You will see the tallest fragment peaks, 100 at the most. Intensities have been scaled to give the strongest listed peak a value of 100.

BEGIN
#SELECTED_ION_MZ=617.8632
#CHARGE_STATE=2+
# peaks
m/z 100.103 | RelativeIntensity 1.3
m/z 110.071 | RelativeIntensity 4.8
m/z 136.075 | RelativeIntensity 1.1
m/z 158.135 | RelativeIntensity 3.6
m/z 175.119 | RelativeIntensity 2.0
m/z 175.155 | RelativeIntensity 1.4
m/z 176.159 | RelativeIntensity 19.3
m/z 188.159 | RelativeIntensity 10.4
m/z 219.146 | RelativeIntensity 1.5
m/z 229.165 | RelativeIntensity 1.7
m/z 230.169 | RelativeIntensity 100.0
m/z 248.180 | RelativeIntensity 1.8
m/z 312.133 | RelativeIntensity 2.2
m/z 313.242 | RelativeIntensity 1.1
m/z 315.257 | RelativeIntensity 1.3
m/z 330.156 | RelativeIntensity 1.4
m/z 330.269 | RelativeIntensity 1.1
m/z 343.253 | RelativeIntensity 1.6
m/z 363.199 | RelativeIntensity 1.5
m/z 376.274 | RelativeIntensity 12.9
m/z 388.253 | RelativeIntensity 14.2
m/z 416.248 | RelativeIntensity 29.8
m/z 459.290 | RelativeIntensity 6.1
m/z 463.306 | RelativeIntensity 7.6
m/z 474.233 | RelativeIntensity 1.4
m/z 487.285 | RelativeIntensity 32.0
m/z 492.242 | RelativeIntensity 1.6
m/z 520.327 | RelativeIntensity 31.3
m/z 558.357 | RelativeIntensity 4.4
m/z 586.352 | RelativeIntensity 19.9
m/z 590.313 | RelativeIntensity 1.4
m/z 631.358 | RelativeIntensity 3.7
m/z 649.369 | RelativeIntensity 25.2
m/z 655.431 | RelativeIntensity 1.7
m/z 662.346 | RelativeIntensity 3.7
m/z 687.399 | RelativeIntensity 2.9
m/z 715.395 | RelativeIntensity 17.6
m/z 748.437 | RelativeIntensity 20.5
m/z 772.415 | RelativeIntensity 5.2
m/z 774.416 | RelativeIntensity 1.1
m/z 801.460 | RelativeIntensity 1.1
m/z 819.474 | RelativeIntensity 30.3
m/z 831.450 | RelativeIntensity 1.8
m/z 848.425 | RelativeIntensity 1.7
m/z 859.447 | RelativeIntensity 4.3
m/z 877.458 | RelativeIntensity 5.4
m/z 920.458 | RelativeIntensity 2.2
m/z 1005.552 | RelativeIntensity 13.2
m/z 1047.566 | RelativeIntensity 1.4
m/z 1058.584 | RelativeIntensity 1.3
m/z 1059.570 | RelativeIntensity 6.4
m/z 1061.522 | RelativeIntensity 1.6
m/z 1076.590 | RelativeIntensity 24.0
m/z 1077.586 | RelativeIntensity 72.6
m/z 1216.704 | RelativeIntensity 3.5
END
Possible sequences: {"[+229.1629]-WAVEGSK[+229.1629]": "99%"}
Mods: a TMT 6/10/11-plex tag on the N-terminus and a TMT 6/10/11-plex tag on K7 | Chemical formula: C51[13C]8H93N11[15N]2O15 | Theoretical neutral mass: 1233.7123 Da | Error: -0.4 ppm | Observed mass: 1233.712 Da | Order not fixed by the main ion series: none
Fragment ions: {"intact tag": 230.169, "y1": 376.274, "a1": 388.253, "b1": 416.248, "a2": 459.290, "y2": 463.306, "b2": 487.285, "y3": 520.327, "a3": 558.357, "b3": 586.352, "y4-H2O": 631.358, "y4": 649.369, "a4": 687.399, "b4": 715.395, "y5": 748.437, "b5": 772.415, "y6-H2O": 801.460, "y6": 819.474, "a6": 831.450, "b6": 859.447}

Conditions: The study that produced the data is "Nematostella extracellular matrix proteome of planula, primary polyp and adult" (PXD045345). The sample analysed here came from Nematostella vectensis. Digested with trypsin. Spectra were acquired on Q Exactive.